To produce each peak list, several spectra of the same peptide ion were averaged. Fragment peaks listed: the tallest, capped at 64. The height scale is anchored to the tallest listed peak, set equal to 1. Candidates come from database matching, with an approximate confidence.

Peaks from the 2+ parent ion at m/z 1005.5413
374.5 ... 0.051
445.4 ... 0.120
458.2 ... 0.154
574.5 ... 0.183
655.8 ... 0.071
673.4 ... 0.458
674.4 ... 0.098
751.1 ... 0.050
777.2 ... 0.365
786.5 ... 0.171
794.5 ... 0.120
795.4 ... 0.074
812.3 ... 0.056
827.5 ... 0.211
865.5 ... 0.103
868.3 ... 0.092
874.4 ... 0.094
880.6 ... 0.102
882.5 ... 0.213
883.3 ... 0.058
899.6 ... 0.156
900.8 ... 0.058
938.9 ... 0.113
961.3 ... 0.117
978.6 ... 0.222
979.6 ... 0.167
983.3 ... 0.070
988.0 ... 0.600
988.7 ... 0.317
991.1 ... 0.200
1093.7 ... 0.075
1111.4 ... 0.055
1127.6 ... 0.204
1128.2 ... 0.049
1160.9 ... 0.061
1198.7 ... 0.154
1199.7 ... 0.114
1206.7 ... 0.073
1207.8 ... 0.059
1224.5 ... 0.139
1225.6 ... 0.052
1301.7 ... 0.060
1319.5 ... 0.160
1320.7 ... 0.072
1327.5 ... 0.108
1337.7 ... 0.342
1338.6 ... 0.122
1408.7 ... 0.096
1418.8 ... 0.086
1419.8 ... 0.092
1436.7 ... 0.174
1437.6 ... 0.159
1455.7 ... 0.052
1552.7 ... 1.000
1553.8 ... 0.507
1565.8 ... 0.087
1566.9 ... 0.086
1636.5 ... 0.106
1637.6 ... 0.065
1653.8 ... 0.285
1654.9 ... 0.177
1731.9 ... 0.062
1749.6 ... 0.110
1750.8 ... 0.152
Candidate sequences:
  DLQTPQEALDLIVEAINK [very high, 99%]
Modifications: none | Chemical formula: C88H148N22O31 | Calculated mass: 2009.0681 Da | Share of listed intensity explained: 70% | Bonds covered: 11 of 17 | Protein: Enolase 1-1 (eno101, P40370) | Location: 217-234 | Taxon: Schizosaccharomyces pombe
Fragment annotation:
374.5 ... 0.051 <?>
445.4 ... 0.120 <y4>
458.2 ... 0.154 <b4>
574.5 ... 0.183 <y5>
655.8 ... 0.071 <?>
673.4 ... 0.458 <y6>
674.4 ... 0.098 <y6 iso1>
751.1 ... 0.050 <?>
777.2 ... 0.365 <y14^2>
786.5 ... 0.171 <y7>
794.5 ... 0.120 <b7-H2O>
795.4 ... 0.074 <?>
812.3 ... 0.056 <b7>
827.5 ... 0.211 <y15^2>
865.5 ... 0.103 <b8-H2O>
868.3 ... 0.092 <?>
874.4 ... 0.094 <?>
880.6 ... 0.102 <?>
882.5 ... 0.213 <y8-NH3 or y16-H2O^2>
883.3 ... 0.058 <?>
899.6 ... 0.156 <y8>
900.8 ... 0.058 <?>
938.9 ... 0.113 <?>
961.3 ... 0.117 <?>
978.6 ... 0.222 <b9-H2O>
979.6 ... 0.167 <b9-H2O iso1>
983.3 ... 0.070 <?>
988.0 ... 0.600 <?>
988.7 ... 0.317 <?>
991.1 ... 0.200 <?>
1093.7 ... 0.075 <b10-H2O>
1111.4 ... 0.055 <b10>
1127.6 ... 0.204 <y10>
1128.2 ... 0.049 <?>
1160.9 ... 0.061 <?>
1198.7 ... 0.154 <y11>
1199.7 ... 0.114 <y11 iso1>
1206.7 ... 0.073 <b11-H2O>
1207.8 ... 0.059 <b11-H2O iso1>
1224.5 ... 0.139 <b11>
1225.6 ... 0.052 <b11 iso1>
1301.7 ... 0.060 <?>
1319.5 ... 0.160 <?>
1320.7 ... 0.072 <?>
1327.5 ... 0.108 <y12>
1337.7 ... 0.342 <b12>
1338.6 ... 0.122 <b12 iso1>
1408.7 ... 0.096 <?>
1418.8 ... 0.086 <b13-H2O>
1419.8 ... 0.092 <b13-NH3>
1436.7 ... 0.174 <b13>
1437.6 ... 0.159 <b13 iso1>
1455.7 ... 0.052 <y13>
1552.7 ... 1.000 <y14>
1553.8 ... 0.507 <y14 iso1>
1565.8 ... 0.087 <b14>
1566.9 ... 0.086 <b14 iso1>
1636.5 ... 0.106 <?>
1637.6 ... 0.065 <?>
1653.8 ... 0.285 <y15>
1654.9 ... 0.177 <y15 iso1>
1731.9 ... 0.062 <b16-H2O>
1749.6 ... 0.110 <?>
1750.8 ... 0.152 <?>

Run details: The origin of the sample is Schizosaccharomyces pombe. Method used for fragmentation: CID. MS2 resolution: low (0.5 m/z tolerance).